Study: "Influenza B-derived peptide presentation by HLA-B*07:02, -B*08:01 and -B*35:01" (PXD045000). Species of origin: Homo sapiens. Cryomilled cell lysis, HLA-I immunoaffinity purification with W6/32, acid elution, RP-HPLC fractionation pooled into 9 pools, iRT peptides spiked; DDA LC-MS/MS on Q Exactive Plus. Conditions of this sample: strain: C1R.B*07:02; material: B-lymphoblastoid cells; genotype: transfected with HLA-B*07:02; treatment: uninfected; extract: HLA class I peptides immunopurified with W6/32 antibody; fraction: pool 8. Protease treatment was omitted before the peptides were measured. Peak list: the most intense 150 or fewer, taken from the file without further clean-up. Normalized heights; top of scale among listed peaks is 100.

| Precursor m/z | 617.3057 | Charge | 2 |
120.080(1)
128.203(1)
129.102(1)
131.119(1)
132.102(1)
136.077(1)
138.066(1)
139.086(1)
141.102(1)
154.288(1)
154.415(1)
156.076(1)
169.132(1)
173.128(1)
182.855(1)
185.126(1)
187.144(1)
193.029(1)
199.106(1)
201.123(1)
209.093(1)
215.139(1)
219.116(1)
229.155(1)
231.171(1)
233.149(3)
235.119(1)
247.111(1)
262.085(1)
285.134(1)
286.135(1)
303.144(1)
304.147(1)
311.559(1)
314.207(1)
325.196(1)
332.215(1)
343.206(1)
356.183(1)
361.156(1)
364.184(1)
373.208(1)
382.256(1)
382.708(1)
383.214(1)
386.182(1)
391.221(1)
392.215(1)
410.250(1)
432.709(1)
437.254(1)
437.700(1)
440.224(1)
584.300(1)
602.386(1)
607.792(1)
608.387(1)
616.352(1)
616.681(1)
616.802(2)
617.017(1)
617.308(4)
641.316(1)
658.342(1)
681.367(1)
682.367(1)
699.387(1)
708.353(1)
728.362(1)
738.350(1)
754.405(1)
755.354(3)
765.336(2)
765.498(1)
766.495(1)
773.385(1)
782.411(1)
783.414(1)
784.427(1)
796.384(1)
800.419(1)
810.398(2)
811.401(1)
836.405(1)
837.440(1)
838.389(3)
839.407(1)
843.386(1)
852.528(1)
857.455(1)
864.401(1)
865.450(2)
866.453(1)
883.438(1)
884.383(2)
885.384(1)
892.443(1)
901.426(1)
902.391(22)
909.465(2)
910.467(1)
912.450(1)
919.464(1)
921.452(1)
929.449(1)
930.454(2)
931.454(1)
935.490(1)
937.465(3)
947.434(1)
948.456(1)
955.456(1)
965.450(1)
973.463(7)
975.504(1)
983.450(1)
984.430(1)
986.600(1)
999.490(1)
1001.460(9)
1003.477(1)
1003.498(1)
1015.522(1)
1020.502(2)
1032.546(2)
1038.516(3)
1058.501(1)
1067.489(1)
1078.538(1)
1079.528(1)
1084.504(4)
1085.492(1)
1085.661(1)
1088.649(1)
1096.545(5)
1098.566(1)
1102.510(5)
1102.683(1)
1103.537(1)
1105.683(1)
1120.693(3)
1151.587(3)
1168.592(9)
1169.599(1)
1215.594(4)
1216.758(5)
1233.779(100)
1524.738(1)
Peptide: HPRSYNM(ox)VTL
Est. probability: 99%
Mods: oxidation on M7
Precursor error: -0.3 ppm
Cleavages seen: 8 of 9
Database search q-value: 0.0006
Protein: E3 ubiquitin ligase RNF121 (RNF121, Q9H920)
Protein's organism: Homo sapiens
Neutral mass: 1232.597 Da
Order not shown by the fragments: S4-Y5
Explained peaks: y1 at 132.102, y2 at 233.149, y3 at 332.215, y7 at 843.386, y8 at 999.490, y9 at 1096.545, b2 at 235.119, b3 at 391.221, b5 at 641.316, b6 at 755.354, b7 at 902.391, b8 at 1001.460, b9 at 1102.510, y2-18 at 215.139, y3-18 at 314.207, y6-18 at 738.350, y8-64 at 935.490, y9-64 at 1032.546, y9-18 at 1078.538, b3-18 at 373.208, b7-64 at 838.389, b7-18 at 884.383, b8-64 at 937.465, b8-18 at 983.450, b8-17 at 984.430, b9-64 at 1038.516, b9-18 at 1084.504, a8 at 973.463, parent^2+ at 617.308, NM(ox)V internal at 361.156, PRSYNM(ox) internal at 765.336, Y immonium at 136.077, b7-18 M+1 at 885.384
Likely interfering peptide: KPRSPPRALVL, charge 2, m/z 617.39; its peaks: y2 at 231.171, b3 at 382.256, y7 at 765.498, y8 at 852.528, b10 at 1102.683, y10 at 1105.683